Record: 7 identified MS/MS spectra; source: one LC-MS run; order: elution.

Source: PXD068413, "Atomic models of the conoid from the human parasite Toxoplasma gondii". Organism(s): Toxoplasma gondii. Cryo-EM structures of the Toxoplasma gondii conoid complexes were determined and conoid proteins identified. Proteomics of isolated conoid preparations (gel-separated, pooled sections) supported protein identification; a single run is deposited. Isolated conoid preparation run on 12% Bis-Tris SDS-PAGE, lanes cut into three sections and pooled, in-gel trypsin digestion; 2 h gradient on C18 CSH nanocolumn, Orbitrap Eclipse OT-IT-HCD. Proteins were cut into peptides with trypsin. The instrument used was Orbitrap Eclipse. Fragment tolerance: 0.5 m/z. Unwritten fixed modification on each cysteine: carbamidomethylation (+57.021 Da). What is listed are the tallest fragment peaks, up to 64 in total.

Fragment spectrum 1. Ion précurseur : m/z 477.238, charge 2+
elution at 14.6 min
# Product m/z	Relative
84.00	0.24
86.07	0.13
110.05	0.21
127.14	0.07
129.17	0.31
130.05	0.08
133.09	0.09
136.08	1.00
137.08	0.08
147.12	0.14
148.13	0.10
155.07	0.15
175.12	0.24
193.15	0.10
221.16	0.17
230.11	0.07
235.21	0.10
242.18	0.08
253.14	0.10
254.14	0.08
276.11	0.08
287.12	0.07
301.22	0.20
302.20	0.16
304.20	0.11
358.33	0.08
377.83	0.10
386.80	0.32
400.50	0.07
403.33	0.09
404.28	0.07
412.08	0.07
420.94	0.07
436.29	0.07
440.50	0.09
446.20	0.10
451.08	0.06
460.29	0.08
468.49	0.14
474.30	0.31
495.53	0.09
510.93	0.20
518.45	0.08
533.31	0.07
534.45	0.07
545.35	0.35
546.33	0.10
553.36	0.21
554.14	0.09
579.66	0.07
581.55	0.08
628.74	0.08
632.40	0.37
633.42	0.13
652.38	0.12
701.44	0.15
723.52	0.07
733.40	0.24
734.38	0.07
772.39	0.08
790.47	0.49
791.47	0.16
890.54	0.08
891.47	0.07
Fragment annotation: 175.12 y1 +R, 403.33 y3 +VE, 474.30 y4 +A, 545.35 y5 +A, 632.40 y6 +S, 733.40 y7 +T, 790.47 y8 +G, 221.16 b2 +YG, 287.12 y2-NH3, 772.39 y8-H2O, 386.80 y8-H2O²⁺, 533.31 b6-H2O, 193.15 a2, 304.20 y2 or b3-H2O, 468.49 parent-H2O²⁺, 546.33 y5+i, 633.42 y6+i, 734.38 y7+i, 791.47 y8+i
Possible sequences:
1. YGTSAAVER, 0.99

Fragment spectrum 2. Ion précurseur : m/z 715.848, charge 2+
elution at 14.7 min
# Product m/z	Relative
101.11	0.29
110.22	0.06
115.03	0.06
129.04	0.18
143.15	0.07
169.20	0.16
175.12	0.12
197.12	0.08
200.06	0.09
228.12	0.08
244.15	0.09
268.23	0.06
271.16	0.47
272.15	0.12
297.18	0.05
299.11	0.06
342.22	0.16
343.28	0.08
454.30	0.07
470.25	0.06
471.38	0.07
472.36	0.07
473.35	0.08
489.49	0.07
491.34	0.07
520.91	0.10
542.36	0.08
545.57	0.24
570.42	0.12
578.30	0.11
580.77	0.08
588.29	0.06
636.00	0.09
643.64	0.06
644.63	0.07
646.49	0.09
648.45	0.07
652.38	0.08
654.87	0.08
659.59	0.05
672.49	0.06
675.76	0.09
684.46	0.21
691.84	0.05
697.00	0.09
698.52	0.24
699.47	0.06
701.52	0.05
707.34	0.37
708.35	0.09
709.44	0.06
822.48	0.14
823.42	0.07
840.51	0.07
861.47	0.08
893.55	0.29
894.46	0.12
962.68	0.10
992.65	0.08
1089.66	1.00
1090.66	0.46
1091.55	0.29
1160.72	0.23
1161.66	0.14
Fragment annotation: 175.12 y1 +R, 491.34 y4 +TSQ, 578.30 y5 +S, 822.48 y7 +DE, 893.55 y8 +A, 992.65 y9 +V, 1089.66 y10 +P, 545.57 y10²⁺, 1160.72 y11 +A, 580.77 y11²⁺, 143.15 b2 +AA, 271.16 b3 +Q, 342.22 b4 +A, 473.35 y4-H2O, 636.00 y12-H2O²⁺, 115.03 a2, 823.42 y7+i, 894.46 y8+i, 1090.66 y10+i, 1161.66 y11+i
Possible sequences:
1. AAQAPVADESTSQR, 0.99

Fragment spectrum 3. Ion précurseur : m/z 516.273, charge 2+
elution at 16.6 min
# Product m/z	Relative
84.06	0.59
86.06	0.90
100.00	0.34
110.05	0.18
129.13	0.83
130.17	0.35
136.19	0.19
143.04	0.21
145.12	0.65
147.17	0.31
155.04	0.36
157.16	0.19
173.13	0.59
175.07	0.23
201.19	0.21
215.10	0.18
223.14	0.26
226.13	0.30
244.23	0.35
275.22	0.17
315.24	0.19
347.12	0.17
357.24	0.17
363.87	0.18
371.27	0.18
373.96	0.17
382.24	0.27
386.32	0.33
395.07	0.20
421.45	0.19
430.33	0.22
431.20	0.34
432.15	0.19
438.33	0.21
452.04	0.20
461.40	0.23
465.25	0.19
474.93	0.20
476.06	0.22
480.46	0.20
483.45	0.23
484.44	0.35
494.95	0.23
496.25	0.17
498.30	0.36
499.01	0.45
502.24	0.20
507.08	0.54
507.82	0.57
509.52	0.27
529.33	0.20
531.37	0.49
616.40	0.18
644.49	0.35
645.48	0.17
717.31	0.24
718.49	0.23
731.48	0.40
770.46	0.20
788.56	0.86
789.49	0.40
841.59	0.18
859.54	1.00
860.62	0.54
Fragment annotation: 147.17 y1 +K, 315.24 y3 +AP, 430.33 y4 +D, 531.37 y5 +T, 644.49 y6 +L, 731.48 y7 +S, 788.56 y8 +G, 859.54 y9 +A, 173.13 b2 +AT, 717.31 b8, 129.13 y1-H2O, 226.13 b3-H2O, 145.12 a2, 244.23 y2 or b3, 770.46 b9-H2O or y8-H2O, 507.08 parent-H2O²⁺, 86.06 imm. L/I, 645.48 y6+i, 789.49 y8+i, 860.62 y9+i
Possible sequences:
1. ATAGSLTDAPK, 0.99

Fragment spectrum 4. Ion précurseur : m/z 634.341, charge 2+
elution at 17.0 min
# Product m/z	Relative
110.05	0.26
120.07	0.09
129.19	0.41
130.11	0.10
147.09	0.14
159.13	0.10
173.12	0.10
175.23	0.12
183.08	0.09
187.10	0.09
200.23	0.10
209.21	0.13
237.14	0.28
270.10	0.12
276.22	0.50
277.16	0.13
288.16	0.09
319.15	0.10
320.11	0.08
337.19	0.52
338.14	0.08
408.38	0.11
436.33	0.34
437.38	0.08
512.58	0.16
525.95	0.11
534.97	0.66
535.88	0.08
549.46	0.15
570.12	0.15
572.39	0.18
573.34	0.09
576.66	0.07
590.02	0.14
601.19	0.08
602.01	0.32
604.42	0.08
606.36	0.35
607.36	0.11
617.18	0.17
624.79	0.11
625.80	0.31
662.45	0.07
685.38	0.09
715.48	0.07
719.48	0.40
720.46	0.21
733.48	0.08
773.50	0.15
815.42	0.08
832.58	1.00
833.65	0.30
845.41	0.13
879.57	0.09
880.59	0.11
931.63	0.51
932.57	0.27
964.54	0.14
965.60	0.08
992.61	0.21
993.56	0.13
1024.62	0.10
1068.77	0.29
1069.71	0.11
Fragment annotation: 175.23 y1 +R, 276.22 y2 +T, 606.36 y5 +SQD, 719.48 y6 +L, 832.58 y7 +L, 931.63 y8 +V, 1068.77 y9 +H, 534.97 y9²⁺, 200.23 b2 +AQ, 337.19 b3 +H, 436.33 b4 +V, 549.46 b5 +L, 662.45 b6 +L, 992.61 b9 +SQD, 815.42 y7-NH3, 183.08 b2-NH3, 319.15 b3-H2O, 408.38 a4, 625.80 parent-H2O²⁺, 110.05 imm. H, 437.38 b4+i, 607.36 y5+i, 720.46 y6+i, 833.65 y7+i, 932.57 y8+i, 993.56 b9+i, 1069.71 y9+i
Possible sequences:
1. AQHVLLSQDTR, 0.99

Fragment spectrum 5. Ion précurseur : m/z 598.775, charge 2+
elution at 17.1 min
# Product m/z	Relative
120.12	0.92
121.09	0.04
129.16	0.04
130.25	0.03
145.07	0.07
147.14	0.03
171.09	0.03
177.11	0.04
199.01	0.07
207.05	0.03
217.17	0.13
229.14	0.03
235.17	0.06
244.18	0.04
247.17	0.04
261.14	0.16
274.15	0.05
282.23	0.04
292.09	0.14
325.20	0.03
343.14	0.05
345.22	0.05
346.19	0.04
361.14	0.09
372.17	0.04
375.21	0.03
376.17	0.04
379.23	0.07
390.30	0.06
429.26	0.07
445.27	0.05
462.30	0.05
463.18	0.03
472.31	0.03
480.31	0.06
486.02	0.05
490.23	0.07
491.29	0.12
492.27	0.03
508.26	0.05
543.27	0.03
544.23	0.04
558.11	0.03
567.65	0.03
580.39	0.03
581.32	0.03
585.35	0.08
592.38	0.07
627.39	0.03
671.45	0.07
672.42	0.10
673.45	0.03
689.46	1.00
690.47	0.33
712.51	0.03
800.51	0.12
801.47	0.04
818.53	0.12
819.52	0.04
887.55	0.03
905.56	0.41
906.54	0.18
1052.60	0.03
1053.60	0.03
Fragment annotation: 147.14 y1 +K, 261.14 y2 +N, 390.30 y3 +E, 491.29 y4 +T, 592.38 y5 +T, 689.46 y6 +P, 345.22 y6²⁺, 818.53 y7 +E, 905.56 y8 +S, 1052.60 y9 +F, 145.07 b2 +SG, 292.09 b3 +F, 379.23 b4 +S, 508.26 b5 +E, 129.16 y1-H2O, 244.18 y2-NH3, 372.17 y3-H2O, 671.45 y6-H2O, 672.42 y6-NH3, 800.51 y7-H2O, 887.55 y8-H2O, 274.15 b3-H2O, 361.14 b4-H2O, 490.23 b5-H2O, 480.31 a5, 120.12 imm. F, 492.27 y4+i, 673.45 y6-NH3+i, 690.47 y6+i, 819.52 y7+i, 906.54 y8+i
Possible sequences:
1. SGFSEPTTENK, 0.99

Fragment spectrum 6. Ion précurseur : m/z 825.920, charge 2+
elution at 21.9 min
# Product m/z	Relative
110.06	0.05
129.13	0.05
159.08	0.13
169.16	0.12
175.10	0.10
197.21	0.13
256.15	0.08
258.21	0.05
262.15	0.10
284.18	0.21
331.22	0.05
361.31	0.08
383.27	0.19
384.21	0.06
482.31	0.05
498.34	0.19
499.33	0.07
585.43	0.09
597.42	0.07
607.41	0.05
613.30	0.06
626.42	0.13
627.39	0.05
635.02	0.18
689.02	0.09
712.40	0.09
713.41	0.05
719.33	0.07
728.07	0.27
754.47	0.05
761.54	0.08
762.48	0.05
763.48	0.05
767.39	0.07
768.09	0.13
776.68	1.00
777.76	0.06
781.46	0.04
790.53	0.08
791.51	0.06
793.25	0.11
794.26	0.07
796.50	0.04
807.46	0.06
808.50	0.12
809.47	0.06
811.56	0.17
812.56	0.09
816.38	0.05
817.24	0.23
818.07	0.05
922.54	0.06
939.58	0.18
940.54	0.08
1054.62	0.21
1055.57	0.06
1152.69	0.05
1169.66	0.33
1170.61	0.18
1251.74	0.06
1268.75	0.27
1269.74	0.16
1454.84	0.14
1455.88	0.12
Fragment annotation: 175.10 y1 +R, 262.15 y2 +S, 361.31 y3 +V, 498.34 y4 +H, 626.42 y5 +Q, 754.47 y6 +K, 811.56 y7 +G, 939.58 y8 +Q, 1054.62 y9 +D, 1169.66 y10 +D, 585.43 y10²⁺, 1268.75 y11 +V, 635.02 y11²⁺, 1454.84 y12 +W, 728.07 y12²⁺, 776.68 y13²⁺ +P, 197.21 b2 +VP, 383.27 b3 +W, 482.31 b4 +V, 597.42 b5 +D, 712.40 b6 +D, 922.54 y8-NH3, 1152.69 y10-NH3, 1251.74 y11-NH3, 169.16 a2, 817.24 parent-H2O²⁺, 110.06 imm. H, 159.08 imm. W, 384.21 b3+i, 499.33 y4+i, 627.39 y5+i, 713.41 b6+i, 812.56 y7+i, 940.54 y8+i, 1055.57 y9+i, 1170.61 y10+i, 1269.74 y11+i, 1455.88 y12+i
Possible sequences:
1. VPWVDDQGKQHVSR, 0.99

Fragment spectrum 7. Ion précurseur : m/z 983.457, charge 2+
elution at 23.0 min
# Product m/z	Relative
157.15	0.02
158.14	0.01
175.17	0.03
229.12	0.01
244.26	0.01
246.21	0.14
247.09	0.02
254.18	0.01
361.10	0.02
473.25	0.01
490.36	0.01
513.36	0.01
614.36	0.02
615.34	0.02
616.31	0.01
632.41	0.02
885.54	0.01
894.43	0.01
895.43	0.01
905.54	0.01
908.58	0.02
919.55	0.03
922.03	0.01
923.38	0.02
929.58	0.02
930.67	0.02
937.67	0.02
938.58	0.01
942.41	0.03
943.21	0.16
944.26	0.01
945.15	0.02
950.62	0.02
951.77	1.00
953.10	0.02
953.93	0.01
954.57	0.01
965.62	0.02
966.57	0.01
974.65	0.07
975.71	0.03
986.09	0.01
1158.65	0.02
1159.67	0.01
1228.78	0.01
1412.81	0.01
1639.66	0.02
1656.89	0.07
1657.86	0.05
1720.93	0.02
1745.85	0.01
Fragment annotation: 175.17 y1 +R, 246.21 y2 +A, 361.10 y3 +D, 1720.93 b17, 157.15 y1-H2O, 965.62 b11-NH3, 974.65 parent-H2O²⁺
Possible sequences:
1. RPAAVASGQGSM[+15.9949]FAEEDAR, 0.90